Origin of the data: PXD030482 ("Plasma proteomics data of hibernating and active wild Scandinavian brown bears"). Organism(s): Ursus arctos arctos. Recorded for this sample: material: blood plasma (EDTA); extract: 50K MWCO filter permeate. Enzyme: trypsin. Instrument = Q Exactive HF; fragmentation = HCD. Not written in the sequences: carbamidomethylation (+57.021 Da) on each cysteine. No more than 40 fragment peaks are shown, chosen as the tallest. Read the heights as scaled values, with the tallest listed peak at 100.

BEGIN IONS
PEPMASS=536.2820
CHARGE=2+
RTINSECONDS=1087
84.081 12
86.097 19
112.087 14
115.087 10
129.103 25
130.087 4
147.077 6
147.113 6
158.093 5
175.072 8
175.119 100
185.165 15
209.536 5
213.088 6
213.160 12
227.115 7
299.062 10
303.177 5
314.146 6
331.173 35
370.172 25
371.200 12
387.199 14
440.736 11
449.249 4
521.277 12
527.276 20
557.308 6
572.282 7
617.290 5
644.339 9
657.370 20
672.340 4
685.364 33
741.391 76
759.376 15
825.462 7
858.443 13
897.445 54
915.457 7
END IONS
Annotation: y1 +R = 175.119, y3 +PD = 387.199, y5 +GI = 557.308, y6 +S = 644.339, y7 +P = 741.391, y7^2 = 371.200, y8^2 +R = 449.249, b2 +SS = 175.072, b3 +R = 331.173, b6 +PSG = 572.282, b7 +I = 685.364, b9 +PD = 897.445, y1-NH3 = 158.093, y3-NH3 = 370.172, y8-NH3^2 = 440.736, b3-NH3 = 314.146, a2 = 147.077, a3 = 303.177, a7 = 657.370, precursor-H2O^2 = 527.276, internal PD = 213.088, Imm-L/I = 86.097, Imm-R-NH3 = 112.087
Top hit: SSRPSGIPDR (prob. 0.99)
Mods: none
Chemical formula: C43H74N16O16
Precursor mass error: +2.4 ppm
Explained intensity: 75%
Backbone bonds with an ion: 7 of 9
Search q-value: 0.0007
Precursor neutral mass: 1070.549 Da